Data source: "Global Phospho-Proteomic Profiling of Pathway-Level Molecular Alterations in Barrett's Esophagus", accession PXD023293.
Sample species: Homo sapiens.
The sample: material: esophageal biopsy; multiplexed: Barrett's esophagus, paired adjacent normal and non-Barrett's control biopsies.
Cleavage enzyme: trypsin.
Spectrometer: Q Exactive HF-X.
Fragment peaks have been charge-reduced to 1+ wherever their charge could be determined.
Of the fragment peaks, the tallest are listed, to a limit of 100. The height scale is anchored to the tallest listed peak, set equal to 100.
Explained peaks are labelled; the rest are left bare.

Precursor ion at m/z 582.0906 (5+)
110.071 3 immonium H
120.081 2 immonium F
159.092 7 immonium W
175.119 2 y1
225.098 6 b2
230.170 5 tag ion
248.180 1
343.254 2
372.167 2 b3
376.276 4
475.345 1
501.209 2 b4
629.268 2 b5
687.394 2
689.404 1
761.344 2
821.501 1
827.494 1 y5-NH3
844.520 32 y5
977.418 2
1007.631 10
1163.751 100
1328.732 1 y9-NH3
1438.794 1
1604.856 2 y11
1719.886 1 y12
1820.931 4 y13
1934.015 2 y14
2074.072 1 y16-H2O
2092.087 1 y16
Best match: SHFEQWGTLTDC(cam)VVMRDPNTK(tmt)R (confidence 0.99)
Modified residues: carbamidomethylation on C12 and a TMT 6/10/11-plex tag on K21
Precursor mass error: -0.0 ppm
Bonds covered: 11 of 21
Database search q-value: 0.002